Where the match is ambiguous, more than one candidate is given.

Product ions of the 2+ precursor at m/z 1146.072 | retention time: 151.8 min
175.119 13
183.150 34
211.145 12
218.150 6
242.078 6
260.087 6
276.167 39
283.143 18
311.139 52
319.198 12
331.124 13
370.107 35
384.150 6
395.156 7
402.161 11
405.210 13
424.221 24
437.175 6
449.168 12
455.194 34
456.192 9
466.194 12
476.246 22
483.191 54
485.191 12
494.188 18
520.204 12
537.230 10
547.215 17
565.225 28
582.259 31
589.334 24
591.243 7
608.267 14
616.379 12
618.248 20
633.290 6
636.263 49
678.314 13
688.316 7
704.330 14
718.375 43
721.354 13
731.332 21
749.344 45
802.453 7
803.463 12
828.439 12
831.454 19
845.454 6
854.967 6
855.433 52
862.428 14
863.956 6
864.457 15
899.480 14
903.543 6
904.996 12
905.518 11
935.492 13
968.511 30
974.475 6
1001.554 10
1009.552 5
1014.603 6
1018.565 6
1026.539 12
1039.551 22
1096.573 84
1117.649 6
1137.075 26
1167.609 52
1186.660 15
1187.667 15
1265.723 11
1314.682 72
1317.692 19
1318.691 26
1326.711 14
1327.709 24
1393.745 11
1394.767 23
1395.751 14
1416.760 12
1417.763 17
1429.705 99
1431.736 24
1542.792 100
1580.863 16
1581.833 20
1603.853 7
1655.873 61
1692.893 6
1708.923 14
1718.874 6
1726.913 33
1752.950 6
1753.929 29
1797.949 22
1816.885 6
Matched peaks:
175.119 → y(1) +R
276.167 → y(2) +T
405.210 → y(3) +E
476.246 → y(4) +A
589.334 → y(5) +L
718.375 → y(6) +E
855.433 → y(7) +H
968.511 → y(8) +L
1039.551 → y(9) +A
1096.573 → y(10) +G
1167.609 → y(11) +A
1314.682 → y(12) +F
1429.705 → y(13) +D
1542.792 → y(14) +L
1655.873 → y(15) +L
828.439 → y(15)²⁺
1726.913 → y(16) +A
863.956 → y(16)²⁺
1797.949 → y(17) +A
899.480 → y(17)²⁺
260.087 → b(3) +GSD
494.188 → b(5) +YA
565.225 → b(6) +A
636.263 → b(7) +A
749.344 → b(8) +L
862.428 → b(9) +L
242.078 → b(3)-H2O
547.215 → b(6)-H2O
618.248 → b(7)-H2O
731.332 → b(8)-H2O
466.194 → a(5)
537.230 → a(6)
608.267 → a(7)
721.354 → a(8)
Possible peptides:
- GSDYAAALLDFAGALHELAETR (confident)
Chemical formula: C101H155N27O34 | Calculated monoisotopic mass: 2290.1230 Da | Matched intensity: 53% | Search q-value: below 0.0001 | Taxon: Nematostella vectensis | Neutral mass: 2290.129 Da | Order taken from the database: G1-D3, Y4-A5

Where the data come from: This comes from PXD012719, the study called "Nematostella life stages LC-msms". The sample was prepared from Nematostella vectensis. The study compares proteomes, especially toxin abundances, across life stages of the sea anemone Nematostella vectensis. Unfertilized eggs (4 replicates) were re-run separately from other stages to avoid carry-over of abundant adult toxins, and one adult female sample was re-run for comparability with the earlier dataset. The digest was prepared with trypsin. MS instrument: Q Exactive | fragmentation: HCD.